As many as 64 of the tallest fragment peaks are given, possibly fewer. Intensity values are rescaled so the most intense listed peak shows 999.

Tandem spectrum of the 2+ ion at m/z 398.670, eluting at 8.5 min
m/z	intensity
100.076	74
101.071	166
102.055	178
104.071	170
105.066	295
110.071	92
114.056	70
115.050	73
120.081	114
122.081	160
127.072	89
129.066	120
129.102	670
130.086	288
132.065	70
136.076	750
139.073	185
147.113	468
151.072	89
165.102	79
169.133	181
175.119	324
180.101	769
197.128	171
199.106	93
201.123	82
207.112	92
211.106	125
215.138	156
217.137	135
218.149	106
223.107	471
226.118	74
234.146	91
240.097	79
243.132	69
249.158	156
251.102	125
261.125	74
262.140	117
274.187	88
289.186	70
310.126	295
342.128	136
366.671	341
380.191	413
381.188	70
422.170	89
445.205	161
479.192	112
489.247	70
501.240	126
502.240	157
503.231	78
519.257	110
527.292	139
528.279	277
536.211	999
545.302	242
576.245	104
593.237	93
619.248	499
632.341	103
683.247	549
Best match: IM(ox)GGC(cam)DK
Match confidence: 0.99
Mods: oxidation on M2 and carbamidomethylation on C5
Molecular formula: C30H53N9O12S2
Share of listed intensity explained: 38%
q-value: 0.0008
Residues the ladder does not order: none
Ions assigned: [(129.102, "y1-H2O"), (130.086, "y1-NH3"), (147.113, "y1"), (197.128, "b2-CH4SO"), (240.097, "y4(2+)"), (261.125, "b2"), (262.140, "y2"), (310.126, "y6-CH4SO(2+)"), (342.128, "y6(2+)"), (366.671, "p-CH4SO(2+)"), (422.170, "y3"), (479.192, "y4"), (536.211, "y5"), (619.248, "y6-CH4SO"), (683.247, "y6")]

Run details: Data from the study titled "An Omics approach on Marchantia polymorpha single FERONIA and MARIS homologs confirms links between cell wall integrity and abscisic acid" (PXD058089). Organism: Marchantia polymorpha. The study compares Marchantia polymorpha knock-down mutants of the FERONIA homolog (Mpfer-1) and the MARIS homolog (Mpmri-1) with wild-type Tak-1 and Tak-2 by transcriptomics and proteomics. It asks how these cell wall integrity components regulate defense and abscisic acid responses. Conditions of this sample: run type: fraction series; material: thallus with rhizoids; pooled conditions: Tak-1, Tak-2, Mpfer-1, Mpmri-1; extract: strong cation exchange fractionation; fraction: SCX fraction 6. For digestion, trypsin was used. Instrument: Q Exactive Plus; fragmentation: HCD.